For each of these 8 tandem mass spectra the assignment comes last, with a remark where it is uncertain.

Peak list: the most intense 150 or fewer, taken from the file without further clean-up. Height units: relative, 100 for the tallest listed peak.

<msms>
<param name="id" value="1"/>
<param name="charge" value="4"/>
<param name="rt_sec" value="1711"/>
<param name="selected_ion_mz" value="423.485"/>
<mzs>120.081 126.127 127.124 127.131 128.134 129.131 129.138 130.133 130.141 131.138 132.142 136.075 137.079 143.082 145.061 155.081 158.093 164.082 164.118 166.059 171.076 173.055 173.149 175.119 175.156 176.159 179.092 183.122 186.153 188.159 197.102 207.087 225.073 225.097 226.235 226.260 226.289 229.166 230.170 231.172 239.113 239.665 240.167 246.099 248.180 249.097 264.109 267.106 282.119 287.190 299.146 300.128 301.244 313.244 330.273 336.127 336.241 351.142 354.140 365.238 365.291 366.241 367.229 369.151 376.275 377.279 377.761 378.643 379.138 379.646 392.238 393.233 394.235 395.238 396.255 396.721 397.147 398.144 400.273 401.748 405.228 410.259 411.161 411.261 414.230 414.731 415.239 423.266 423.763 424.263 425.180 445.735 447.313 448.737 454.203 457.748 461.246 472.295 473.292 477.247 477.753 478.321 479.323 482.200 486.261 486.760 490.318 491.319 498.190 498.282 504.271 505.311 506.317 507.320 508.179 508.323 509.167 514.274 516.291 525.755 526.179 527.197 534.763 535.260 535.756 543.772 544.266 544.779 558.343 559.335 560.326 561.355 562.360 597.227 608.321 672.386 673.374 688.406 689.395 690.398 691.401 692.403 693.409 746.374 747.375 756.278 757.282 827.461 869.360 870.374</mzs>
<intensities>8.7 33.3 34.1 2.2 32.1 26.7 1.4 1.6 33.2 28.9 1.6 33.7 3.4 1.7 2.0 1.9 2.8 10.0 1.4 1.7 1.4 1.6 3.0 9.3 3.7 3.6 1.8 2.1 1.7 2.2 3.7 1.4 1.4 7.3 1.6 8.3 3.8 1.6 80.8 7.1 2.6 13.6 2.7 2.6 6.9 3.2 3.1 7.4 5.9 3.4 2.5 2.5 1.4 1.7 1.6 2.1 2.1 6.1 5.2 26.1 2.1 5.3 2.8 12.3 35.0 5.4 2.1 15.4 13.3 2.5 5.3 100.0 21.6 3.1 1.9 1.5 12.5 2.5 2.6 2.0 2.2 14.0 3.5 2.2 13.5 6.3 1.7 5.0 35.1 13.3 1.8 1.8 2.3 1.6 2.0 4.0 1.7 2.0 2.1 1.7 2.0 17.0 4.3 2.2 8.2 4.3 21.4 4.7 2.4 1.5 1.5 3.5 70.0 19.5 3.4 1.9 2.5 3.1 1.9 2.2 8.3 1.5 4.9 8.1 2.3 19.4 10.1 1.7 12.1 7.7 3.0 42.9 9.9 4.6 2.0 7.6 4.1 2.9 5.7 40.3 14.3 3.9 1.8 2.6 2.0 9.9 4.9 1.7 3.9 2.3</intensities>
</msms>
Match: (tmt)-YIVN(deam)GSHEANK(tmt) (prob. 90%)
Modified residues: a TMT 6/10/11-plex tag on the N-terminus, deamidation on N4 and a TMT 6/10/11-plex tag on K11 | Protein's organism: Homo sapiens | Precursor neutral mass: 1689.911 Da
Fragment matches: tag reporter 126.127, tag reporter 127.124, tag reporter 127.131, tag reporter 128.134, tag reporter 129.131, tag reporter 129.138, tag reporter 130.133, tag reporter 130.141, tag reporter 131.138, tag reporter 13C 132.142, immonium Y 136.075, immonium Y 13C 137.079, internal GS 145.061, internal N(deam)G 173.055, internal SH-CO 197.102, internal SH-H2O 207.087, internal SH 225.097, tag ion 230.170, tag ion 13C 231.172, internal HE-CO 239.113, internal HE-H2O 249.097, internal GSH-H2O 264.109, internal HE 267.106, internal GSH 282.119, internal SHE-H2O 336.127, internal SHE 354.140, a1 365.238, a1 13C 366.241, y1 376.275, y1 13C 377.279, b1 393.233, b1 13C 394.235, b1 13C2 395.238, internal N(deam)GSH 397.147, y5-H2O++ 405.228, internal GSHE 411.161, y5++ 414.230, y5++ 13C 414.731, internal SHEA 425.180, y6++ 457.748, y2-NH3 473.292, a2 478.321, a2 13C 479.323, y7++ 486.261, y7++ 13C 486.760, y2 490.318, y2 13C 491.319, b2 506.317, b2 13C 507.320, b2 13C2 508.323, y8-H2O++ 534.763, y8-NH3++ 535.260, y8++ 543.772, y3 561.355, y3 13C 562.360, y4-H2O 672.386, y4-NH3 673.374, y4 690.398, y4 13C 691.401, y4 13C2 692.403, y4 13C3 693.409, y5 827.461

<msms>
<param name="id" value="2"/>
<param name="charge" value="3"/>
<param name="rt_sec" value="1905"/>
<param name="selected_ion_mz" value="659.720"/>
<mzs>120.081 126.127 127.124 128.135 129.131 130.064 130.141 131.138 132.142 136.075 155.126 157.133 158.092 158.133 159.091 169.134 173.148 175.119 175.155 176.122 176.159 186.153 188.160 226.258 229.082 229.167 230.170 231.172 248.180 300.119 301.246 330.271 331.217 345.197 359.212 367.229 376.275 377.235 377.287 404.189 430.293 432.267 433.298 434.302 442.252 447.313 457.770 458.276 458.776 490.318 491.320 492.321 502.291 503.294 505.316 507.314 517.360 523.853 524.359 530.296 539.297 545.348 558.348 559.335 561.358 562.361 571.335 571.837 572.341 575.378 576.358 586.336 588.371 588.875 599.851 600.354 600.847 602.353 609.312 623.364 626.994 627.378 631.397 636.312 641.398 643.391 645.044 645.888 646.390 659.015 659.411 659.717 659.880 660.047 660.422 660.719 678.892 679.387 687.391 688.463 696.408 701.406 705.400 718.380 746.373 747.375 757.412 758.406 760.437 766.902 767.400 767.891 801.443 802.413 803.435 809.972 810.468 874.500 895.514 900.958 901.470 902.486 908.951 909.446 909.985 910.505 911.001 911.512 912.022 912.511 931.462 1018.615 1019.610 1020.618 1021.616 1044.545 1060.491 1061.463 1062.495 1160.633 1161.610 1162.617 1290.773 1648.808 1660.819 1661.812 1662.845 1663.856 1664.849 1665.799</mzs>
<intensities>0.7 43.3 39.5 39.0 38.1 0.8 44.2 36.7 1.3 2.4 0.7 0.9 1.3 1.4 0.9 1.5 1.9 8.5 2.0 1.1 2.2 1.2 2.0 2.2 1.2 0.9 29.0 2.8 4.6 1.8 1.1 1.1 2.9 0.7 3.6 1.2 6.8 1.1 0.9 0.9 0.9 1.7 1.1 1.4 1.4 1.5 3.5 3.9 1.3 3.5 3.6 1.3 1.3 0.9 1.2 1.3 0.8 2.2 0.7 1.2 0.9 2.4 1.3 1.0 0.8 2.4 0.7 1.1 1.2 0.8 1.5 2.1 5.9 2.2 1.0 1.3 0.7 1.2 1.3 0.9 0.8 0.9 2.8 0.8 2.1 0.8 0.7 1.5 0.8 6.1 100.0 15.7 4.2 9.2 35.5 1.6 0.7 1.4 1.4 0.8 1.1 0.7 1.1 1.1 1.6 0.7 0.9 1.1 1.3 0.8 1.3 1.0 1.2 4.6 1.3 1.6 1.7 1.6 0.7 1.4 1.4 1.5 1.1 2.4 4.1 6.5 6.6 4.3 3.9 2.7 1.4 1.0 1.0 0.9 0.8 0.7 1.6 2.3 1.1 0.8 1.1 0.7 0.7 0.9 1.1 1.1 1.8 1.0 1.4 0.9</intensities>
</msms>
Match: (tmt)-EVQTN(deam)ELK(tmt)AEK(tmt) (prob. 99%)
Modified residues: a TMT 6/10/11-plex tag on the N-terminus, deamidation on N5, a TMT 6/10/11-plex tag on K8 and a TMT 6/10/11-plex tag on K11 | Protein's organism: Homo sapiens | Precursor neutral mass: 1976.138 Da
Fragment matches: tag reporter 126.127, tag reporter 127.124, tag reporter 128.135, tag reporter 129.131, tag reporter 130.141, tag reporter 131.138, tag reporter 13C 132.142, tag ion 230.170, tag ion 13C 231.172, a1 331.217, b1 359.212, y1 376.275, a2 430.293, b2 458.276, y2 505.316, y5++ 523.853, y5++ 13C 524.359, a3 558.348, y3-NH3 559.335, y3 576.358, b3 586.336, y6++ 588.371, y6++ 13C 588.875, y7++ 645.888, y7++ 13C 646.390, precursor+++ 659.717, precursor+++ 13C 660.047, b4 687.391, y8++ 696.408, b8++ 701.406, y9++ 760.437, b10++ 801.443, b5 802.413, y10++ 809.972, y10++ 13C 810.468, b6 931.462, b7 1044.545, y7 1290.773

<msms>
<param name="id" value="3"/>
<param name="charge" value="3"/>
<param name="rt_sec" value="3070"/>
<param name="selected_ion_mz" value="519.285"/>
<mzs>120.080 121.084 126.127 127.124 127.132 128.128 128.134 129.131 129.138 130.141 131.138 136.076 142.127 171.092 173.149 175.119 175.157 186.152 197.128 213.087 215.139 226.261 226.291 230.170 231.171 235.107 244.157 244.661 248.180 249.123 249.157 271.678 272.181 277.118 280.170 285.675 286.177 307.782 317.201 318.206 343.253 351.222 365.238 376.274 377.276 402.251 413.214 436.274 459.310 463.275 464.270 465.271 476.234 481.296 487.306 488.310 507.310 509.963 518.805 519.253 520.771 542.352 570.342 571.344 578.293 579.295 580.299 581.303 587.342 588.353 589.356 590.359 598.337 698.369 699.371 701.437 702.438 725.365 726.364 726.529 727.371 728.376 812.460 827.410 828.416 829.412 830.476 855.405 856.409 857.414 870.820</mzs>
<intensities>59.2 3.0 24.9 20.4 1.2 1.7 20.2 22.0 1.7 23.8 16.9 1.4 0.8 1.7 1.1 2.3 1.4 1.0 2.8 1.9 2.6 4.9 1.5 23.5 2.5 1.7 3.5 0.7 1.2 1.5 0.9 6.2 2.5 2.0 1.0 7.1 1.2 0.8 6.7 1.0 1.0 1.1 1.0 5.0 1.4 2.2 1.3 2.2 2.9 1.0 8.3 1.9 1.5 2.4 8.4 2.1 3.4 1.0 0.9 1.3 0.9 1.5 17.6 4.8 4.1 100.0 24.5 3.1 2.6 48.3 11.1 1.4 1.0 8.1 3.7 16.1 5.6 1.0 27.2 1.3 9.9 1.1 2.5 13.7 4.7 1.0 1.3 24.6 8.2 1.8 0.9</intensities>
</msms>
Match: (tmt)-SFDFEIET(-h2o)K(tmt) (prob. 80%); alternatively (tmt)-SFDFEIE(-h2o)TK(tmt) (prob. 10%)
The site of the modification is ambiguous.
Protein's organism: Homo sapiens | Precursor neutral mass: 1554.833 Da
Fragment matches under the best match: immonium F 120.080, immonium F 13C 121.084, tag reporter 126.127, tag reporter 127.124, tag reporter 127.132, tag reporter 128.128, tag reporter 128.134, tag reporter 129.131, tag reporter 129.138, tag reporter 130.141, tag reporter 131.138, internal ET(-h2o) 213.087, tag ion 230.170, tag ion 13C 231.171, internal FE-CO 249.123, internal FE 277.118, y3-H2O++ 285.675, y3-H2O++ 13C 286.177, b1 317.201, b1 13C 318.206, y4++ 351.222, y1 376.274, y1 13C 377.276, a2 436.274, y2 459.310, b2 464.270, b2 13C 465.271, y3-H2O 570.342, y3-H2O 13C 571.344, b3 579.295, b3 13C 580.299, b3 13C2 581.303, y3 588.353, y3 13C 589.356, y3 13C2 590.359, a4 698.369, a4 13C 699.371, y4 701.437, y4 13C 702.438, b4 726.364, b4 13C 727.371, b4 13C2 728.376, a5 827.410, a5 13C 828.416, a5 13C2 829.412, y5 830.476, b5 855.405, b5 13C 856.409, b5 13C2 857.414

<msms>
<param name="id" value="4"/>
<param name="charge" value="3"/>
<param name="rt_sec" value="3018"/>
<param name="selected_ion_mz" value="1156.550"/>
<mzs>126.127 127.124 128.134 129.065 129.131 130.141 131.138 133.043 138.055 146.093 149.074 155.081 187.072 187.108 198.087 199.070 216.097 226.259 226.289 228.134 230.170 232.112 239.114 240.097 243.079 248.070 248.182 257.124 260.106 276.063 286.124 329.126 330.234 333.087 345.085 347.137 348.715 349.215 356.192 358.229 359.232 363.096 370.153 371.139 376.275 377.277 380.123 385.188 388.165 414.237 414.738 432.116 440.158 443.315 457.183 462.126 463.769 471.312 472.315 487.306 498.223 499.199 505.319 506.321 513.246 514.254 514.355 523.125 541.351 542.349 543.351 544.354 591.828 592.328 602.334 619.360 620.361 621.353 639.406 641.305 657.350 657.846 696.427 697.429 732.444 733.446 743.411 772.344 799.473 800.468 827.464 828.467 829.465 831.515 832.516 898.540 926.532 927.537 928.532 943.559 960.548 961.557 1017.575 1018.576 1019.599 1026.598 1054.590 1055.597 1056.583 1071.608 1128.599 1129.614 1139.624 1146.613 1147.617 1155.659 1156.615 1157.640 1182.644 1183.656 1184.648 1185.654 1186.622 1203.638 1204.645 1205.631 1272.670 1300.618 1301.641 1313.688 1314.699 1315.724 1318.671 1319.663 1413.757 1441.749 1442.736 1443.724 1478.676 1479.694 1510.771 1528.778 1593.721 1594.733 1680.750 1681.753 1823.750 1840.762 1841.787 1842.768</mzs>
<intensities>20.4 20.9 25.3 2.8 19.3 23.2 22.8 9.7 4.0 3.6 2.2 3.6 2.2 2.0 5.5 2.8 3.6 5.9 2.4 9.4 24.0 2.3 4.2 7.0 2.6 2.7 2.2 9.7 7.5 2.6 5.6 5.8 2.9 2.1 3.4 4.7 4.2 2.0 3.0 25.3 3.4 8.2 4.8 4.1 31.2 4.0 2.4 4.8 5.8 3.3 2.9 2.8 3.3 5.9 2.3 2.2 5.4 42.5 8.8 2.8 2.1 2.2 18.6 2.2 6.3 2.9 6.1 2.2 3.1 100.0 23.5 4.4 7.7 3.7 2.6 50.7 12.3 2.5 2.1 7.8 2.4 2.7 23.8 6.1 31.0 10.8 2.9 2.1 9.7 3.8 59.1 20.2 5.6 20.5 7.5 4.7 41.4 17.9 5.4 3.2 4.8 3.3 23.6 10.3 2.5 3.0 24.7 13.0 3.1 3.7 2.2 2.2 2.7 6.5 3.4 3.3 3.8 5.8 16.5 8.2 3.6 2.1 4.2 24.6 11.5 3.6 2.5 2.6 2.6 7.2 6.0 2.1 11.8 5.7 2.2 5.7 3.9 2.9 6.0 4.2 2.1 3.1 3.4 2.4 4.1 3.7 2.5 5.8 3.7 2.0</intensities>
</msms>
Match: (tmt)-QLAPGMVQQMQSVC(cam)SDC(cam)N(deam)GEGEVINEK(tmt) (prob. 98%)
Modified residues: a TMT 6/10/11-plex tag on the N-terminus, carbamidomethylation on C14, carbamidomethylation on C17, deamidation on N18 and a TMT 6/10/11-plex tag on K27 | Protein's organism: Homo sapiens | Precursor neutral mass: 3466.628 Da
Fragment matches: tag reporter 126.127, tag reporter 127.124, tag reporter 128.134, tag reporter 129.131, tag reporter 130.141, tag reporter 131.138, immonium C(cam) 133.043, internal PG 155.081, internal GE 187.072, internal SV 187.108, internal QS-H2O 198.087, internal QS 216.097, internal VQ 228.134, tag ion 230.170, internal QM-CO 232.112, internal C(cam)S 248.070, internal QQ 257.124, internal QM 260.106, internal DC(cam) 276.063, internal PGM 286.124, internal MQS-H2O 329.126, a1 330.234, internal C(cam)N(deam)G 333.087, internal C(cam)SD-H2O 345.085, internal MQS 347.137, internal VQQ 356.192, b1 358.229, b1 13C 359.232, internal C(cam)SD 363.096, y1 376.275, y1 13C 377.277, internal PGMV 385.188, internal QQM 388.165, a2 443.315, internal C(cam)N(deam)GE 462.126, b2 471.312, b2 13C 472.315, y2-H2O 487.306, y2 505.319, y2 13C 506.321, internal PGMVQ 513.246, internal PGMVQ 13C 514.254, a3 514.355, internal C(cam)SDC(cam) 523.125, b3 542.349, b3 13C 543.351, b3 13C2 544.354, y3 619.360, y3 13C 620.361, b4 639.406, internal PGMVQQ 641.305, b5 696.427, b5 13C 697.429, y4 732.444, y4 13C 733.446, a6 799.473, b6 827.464, b6 13C 828.467, b6 13C2 829.465, y5 831.515, y5 13C 832.516, a7 898.540, b7 926.532, b7 13C 927.537, y6 960.548, y6 13C 961.557, y7 1017.575, y7 13C 1018.576, a8 1026.598, b8 1054.590, b8 13C 1055.597, y8-H2O 1128.599, y8 1146.613, y8 13C 1147.617, b9 1182.644, b9 13C 1183.656, y9-NH3 1186.622, y9 1203.638, y9 13C 1204.645, y10-NH3 1301.641, b10 1313.688, b10 13C 1314.699, y10 1318.671, y10 13C 1319.663, a11 1413.757, b11 1441.749, b12-H2O 1510.771, b12 1528.778, y12 1593.721, y12 13C 1594.733, y13 1680.750, y13 13C 1681.753, y14-NH3 1823.750

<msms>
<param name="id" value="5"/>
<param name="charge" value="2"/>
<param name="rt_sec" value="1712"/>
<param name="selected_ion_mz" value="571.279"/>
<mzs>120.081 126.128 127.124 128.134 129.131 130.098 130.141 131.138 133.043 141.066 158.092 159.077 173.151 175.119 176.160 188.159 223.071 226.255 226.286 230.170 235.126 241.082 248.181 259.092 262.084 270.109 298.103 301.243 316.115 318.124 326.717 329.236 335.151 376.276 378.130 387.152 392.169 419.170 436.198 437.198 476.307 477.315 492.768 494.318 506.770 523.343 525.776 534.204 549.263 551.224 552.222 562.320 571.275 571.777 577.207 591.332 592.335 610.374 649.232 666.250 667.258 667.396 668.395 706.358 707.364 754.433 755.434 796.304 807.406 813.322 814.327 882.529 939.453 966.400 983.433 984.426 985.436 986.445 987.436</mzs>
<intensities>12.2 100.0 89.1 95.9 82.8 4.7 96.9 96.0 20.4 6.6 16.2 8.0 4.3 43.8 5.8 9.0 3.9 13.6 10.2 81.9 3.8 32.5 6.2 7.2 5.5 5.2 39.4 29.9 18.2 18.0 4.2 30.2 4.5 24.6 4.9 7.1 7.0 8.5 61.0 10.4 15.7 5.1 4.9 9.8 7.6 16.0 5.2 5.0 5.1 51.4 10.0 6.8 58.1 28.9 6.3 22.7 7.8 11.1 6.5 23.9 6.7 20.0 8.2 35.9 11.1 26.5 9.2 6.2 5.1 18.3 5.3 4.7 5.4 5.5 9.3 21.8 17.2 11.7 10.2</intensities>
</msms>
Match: (tmt)-VFN(deam)DTC(cam)R (prob. 99%)
Modified residues: a TMT 6/10/11-plex tag on the N-terminus, deamidation on N3 and carbamidomethylation on C6 | Protein's organism: Homo sapiens | Precursor neutral mass: 1140.543 Da
Fragment matches: immonium F 120.081, tag reporter 126.128, tag reporter 127.124, tag reporter 128.134, tag reporter 129.131, tag reporter 130.141, tag reporter 131.138, immonium C(cam) 133.043, y1-NH3 158.092, y1 175.119, tag ion 230.170, internal TC(cam) 262.084, a1 301.243, y2-NH3 318.124, b1 329.236, y2 335.151, internal FN(deam)D 378.130, y3-NH3 419.170, y3 436.198, y3 13C 437.198, b2 476.307, b2 13C 477.315, y4-NH3 534.204, y4 551.224, precursor++ 571.275, precursor++ 13C 571.777, b3 591.332, b3 13C 592.335, y5-NH3 649.232, y5 666.250, y5 13C 667.258, b4 706.358, b4 13C 707.364, b5 807.406, y6 813.322, y6 13C 814.327

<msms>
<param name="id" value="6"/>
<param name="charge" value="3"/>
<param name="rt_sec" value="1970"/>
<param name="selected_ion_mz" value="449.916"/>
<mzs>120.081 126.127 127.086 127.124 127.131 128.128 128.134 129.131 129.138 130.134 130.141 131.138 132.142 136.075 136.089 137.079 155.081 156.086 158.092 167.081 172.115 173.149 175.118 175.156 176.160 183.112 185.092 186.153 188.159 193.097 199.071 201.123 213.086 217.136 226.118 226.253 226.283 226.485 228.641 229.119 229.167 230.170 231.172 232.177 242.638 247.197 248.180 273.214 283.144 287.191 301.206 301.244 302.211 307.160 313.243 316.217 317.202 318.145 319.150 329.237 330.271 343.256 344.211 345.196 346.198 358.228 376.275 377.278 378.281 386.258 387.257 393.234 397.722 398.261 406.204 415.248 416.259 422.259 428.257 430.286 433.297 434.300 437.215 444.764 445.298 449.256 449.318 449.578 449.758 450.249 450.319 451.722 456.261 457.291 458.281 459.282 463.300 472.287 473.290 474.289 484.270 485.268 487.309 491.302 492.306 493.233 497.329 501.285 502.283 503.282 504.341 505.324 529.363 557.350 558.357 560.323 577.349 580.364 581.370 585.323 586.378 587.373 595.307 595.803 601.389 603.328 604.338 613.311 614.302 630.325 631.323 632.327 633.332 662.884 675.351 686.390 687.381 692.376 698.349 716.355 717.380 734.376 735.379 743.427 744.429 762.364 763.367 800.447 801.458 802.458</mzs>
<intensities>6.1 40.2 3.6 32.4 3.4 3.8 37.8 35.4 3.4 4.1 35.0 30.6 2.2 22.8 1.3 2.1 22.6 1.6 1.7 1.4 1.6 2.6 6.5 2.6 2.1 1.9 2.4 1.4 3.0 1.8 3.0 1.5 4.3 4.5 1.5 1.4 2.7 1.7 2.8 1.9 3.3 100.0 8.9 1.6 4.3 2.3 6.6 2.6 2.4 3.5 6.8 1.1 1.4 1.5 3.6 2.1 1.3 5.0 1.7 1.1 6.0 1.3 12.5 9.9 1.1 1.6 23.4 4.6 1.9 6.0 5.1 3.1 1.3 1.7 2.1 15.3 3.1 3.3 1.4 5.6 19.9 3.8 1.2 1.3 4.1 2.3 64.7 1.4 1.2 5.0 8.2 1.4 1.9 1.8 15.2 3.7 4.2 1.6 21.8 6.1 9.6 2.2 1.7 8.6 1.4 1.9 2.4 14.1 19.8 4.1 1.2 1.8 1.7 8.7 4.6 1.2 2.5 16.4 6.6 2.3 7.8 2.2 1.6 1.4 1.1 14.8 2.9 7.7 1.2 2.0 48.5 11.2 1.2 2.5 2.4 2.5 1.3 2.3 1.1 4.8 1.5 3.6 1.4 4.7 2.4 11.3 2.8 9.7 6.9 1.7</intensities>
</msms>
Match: (tmt)-NASEMID(-h2o)K(tmt) (prob. 90%)
Modified residues: a TMT 6/10/11-plex tag on the N-terminus, dehydration on D7 and a TMT 6/10/11-plex tag on K8 | Protein's organism: Homo sapiens | Precursor neutral mass: 1346.726 Da
Fragment matches: tag reporter 126.127, tag reporter 127.124, tag reporter 127.131, tag reporter 128.128, tag reporter 128.134, tag reporter 129.131, tag reporter 129.138, tag reporter 130.134, tag reporter 130.141, tag reporter 131.138, tag reporter 13C 132.142, tag ion 230.170, tag ion 13C 231.172, tag ion 13C2 232.177, a1 316.217, b1 344.211, y1 376.275, y1 13C 377.278, y1 13C2 378.281, b2 415.248, y2-NH3 456.261, y2 473.290, y2 13C 474.289, b3-H2O 484.270, b3-H2O 13C 485.268, b3 502.283, b3 13C 503.282, y3 586.378, a4 603.328, b4-H2O 613.311, b4-NH3 614.302, b4 631.323, b4 13C 632.327, b4 13C2 633.332, b5 762.364, b5 13C 763.367

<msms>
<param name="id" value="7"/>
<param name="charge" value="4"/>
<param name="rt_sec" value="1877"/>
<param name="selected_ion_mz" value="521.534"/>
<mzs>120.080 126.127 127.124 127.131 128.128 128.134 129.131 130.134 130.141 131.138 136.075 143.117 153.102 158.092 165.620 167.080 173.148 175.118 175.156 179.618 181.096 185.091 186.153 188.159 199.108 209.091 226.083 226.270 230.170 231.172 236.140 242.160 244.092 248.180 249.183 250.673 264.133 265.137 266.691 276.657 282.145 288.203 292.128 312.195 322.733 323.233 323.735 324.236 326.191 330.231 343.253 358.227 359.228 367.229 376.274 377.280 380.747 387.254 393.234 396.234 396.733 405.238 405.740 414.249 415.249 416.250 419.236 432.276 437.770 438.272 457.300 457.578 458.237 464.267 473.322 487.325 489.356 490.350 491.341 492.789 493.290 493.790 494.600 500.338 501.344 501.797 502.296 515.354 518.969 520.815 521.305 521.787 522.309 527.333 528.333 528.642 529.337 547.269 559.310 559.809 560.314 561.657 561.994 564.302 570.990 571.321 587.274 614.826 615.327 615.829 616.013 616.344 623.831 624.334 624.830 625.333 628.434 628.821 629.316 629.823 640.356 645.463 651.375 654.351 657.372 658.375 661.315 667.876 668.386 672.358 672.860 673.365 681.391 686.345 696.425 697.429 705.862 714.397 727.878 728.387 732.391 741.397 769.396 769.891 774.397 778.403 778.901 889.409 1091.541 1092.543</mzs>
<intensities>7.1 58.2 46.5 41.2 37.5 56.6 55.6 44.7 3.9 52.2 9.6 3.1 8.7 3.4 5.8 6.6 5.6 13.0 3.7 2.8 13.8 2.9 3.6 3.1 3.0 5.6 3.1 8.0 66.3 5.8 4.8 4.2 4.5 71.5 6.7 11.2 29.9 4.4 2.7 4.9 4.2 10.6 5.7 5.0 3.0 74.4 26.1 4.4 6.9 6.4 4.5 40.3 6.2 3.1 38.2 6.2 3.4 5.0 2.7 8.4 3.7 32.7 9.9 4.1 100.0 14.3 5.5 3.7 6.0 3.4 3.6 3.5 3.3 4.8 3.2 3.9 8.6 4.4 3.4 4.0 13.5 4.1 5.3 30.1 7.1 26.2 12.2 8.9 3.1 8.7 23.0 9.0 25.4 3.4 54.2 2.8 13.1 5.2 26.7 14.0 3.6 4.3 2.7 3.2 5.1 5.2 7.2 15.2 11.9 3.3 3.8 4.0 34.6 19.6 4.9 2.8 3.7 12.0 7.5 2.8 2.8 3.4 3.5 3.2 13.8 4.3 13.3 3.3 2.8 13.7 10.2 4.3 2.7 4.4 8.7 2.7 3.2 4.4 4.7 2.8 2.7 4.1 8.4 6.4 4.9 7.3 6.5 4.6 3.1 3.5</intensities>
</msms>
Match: (tmt)-QGIET(-h2o)PEDQNDLRK(tmt) (prob. 85%); alternatively (tmt)-QGIETPE(-h2o)DQNDLRK(tmt) (prob. 5%)
The site of the modification is ambiguous.
Modified residues: a TMT 6/10/11-plex tag on the N-terminus, dehydration on T5 and a TMT 6/10/11-plex tag on K14 | Protein's organism: Homo sapiens | Precursor neutral mass: 2082.107 Da
Fragment matches under the best match: tag reporter 126.127, tag reporter 127.124, tag reporter 127.131, tag reporter 128.128, tag reporter 128.134, tag reporter 129.131, tag reporter 130.134, tag reporter 130.141, tag reporter 131.138, internal T(-h2o)P-CO 153.102, internal T(-h2o)P 181.096, tag ion 230.170, tag ion 13C 231.172, internal DQ 244.092, y2++ 266.691, y3++ 323.233, y3++ 13C 323.735, y3++ 13C2 324.236, a1 330.231, b1 358.227, b1 13C 359.228, y1 376.274, y1 13C 377.280, y4++ 380.747, a2 387.254, b2 415.249, b2 13C 416.250, y5++ 437.770, y5++ 13C 438.272, y6-H2O++ 492.789, a3 500.338, a3 13C 501.344, y6++ 501.797, y6++ 13C 502.296, y2-NH3 515.354, b3 528.333, b3 13C 529.337, y7++ 559.310, y7++ 13C 559.809, y7++ 13C2 560.314, y8-H2O++ 614.826, y8-H2O++ 13C 615.327, y8-H2O++ 13C2 615.829, y8++ 623.831, y8++ 13C 624.334, y8++ 13C2 624.830, y8++ 13C3 625.333, y3-NH3 628.434, y3 645.463, b4 657.372, b4 13C 658.375, y9++ 672.358, y9++ 13C 672.860, y9++ 13C2 673.365, y11-H2O++ 769.396, y11++ 778.403, y11++ 13C 778.901

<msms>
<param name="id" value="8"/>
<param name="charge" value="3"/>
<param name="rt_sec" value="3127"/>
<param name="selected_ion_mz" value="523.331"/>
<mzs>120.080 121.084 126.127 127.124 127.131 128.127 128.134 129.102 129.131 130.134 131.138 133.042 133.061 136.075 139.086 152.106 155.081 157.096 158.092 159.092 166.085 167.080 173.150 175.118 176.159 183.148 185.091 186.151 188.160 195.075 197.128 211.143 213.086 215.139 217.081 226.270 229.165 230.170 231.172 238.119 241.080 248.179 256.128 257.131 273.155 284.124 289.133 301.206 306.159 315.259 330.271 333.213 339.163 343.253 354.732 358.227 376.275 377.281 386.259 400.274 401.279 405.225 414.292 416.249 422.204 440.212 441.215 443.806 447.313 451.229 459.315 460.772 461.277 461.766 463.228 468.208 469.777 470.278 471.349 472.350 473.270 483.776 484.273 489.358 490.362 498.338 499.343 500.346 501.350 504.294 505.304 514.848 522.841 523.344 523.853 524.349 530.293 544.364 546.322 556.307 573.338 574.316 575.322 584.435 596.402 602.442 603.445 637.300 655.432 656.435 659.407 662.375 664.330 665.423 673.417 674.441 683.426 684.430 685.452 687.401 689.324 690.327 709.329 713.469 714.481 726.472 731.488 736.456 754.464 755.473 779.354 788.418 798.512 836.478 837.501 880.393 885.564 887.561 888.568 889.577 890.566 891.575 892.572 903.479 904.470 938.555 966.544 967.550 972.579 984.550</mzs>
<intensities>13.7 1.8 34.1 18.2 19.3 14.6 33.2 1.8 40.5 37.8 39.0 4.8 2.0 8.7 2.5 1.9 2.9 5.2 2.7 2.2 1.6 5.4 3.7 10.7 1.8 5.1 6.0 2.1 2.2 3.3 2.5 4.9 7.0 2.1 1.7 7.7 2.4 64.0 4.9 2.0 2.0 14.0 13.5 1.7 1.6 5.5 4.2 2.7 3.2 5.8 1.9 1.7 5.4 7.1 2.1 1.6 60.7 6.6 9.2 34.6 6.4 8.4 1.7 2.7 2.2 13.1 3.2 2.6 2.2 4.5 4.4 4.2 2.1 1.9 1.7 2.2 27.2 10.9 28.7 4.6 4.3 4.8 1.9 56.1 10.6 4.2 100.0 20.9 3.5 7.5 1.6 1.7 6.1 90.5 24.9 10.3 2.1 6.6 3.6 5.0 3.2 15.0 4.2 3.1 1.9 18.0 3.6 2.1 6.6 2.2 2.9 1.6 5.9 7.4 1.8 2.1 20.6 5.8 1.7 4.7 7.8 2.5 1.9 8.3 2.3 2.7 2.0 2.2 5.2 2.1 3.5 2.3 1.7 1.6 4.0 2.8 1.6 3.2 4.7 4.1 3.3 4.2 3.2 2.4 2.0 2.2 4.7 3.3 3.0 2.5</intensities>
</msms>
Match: unassigned
Precursor neutral mass: 1566.971 Da

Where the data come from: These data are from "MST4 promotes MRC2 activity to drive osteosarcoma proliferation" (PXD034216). The biological material was derived from Homo sapiens. Digestion protease: trypsin. Run on Orbitrap Fusion, fragmented with HCD.